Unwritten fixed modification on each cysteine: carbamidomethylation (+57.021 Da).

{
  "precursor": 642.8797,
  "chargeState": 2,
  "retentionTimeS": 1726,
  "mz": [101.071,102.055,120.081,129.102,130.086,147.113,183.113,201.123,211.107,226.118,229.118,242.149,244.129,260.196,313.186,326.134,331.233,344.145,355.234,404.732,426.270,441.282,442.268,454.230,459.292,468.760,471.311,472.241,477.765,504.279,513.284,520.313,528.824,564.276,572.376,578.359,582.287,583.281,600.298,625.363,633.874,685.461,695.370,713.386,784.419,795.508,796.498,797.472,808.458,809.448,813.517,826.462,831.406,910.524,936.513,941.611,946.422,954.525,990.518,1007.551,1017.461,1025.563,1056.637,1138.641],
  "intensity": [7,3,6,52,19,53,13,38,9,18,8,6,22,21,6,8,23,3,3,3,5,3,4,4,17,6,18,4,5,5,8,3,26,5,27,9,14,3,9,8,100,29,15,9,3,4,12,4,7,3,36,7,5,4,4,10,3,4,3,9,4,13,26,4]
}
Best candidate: EVDKQILQAIK
Posterior probability: 0.99
Other possibilities: n/a
Molecular formula: C57H101N15O18 | Monoisotopic mass: 1283.7449 Da | Explained intensity: 90% | Bonds covered: 10 of 10 | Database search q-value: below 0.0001 | Source protein: Large ribosomal subunit protein eL6 (NEZAVI_LOCUS12975, A0A9P0HM39) | Position in protein: 228-238 | Species: Nezara viridula | Order taken from the database: none
Marked peaks: 147.113 -> y1+ +K; 260.196 -> y2+ +I; 331.233 -> y3+ +A; 459.292 -> y4+ +Q; 572.376 -> y5+ +L; 685.461 -> y6+ +I; 813.517 -> y7+ +Q; 941.611 -> y8+ +K; 471.311 -> y8++; 1056.637 -> y9+ +D; 528.824 -> y9++; 578.359 -> y10++ +V; 229.118 -> b2+ +EV; 344.145 -> b3+ +D; 472.241 -> b4+ +K; 600.298 -> b5+ +Q; 713.386 -> b6+ +I; 826.462 -> b7+ +L; 954.525 -> b8+ +Q; 477.765 -> b8++; 1025.563 -> b9+ +A; 513.284 -> b9++; 1138.641 -> b10+ +I; 129.102 -> y1-H2O+; 130.086 -> y1-NH3+; 441.282 -> y4-H2O+; 442.268 -> y4-NH3+; 796.498 -> y7-NH3+; 520.313 -> y9-NH3++; 211.107 -> b2-H2O+; 326.134 -> b3-H2O+; 454.230 -> b4-H2O+; 582.287 -> b5-H2O+; 695.370 -> b6-H2O+; 808.458 -> b7-H2O+; 404.732 -> b7-H2O++; 936.513 -> b8-H2O+; 468.760 -> b8-H2O++; 1007.551 -> b9-H2O+; 504.279 -> b9-H2O++; 102.055 -> a1+; 201.123 -> a2+; 633.874 -> p-H2O++; 242.149 -> internal QI; 244.129 -> internal DK; 313.186 -> internal LQA; 355.234 -> internal QIL; 426.270 -> internal ILQA; 101.071 -> Q immonium

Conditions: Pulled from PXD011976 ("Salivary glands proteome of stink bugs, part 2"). The sample is from Nezara viridula. The proteins underwent trypsin digestion. Instrument: Q Exactive Plus.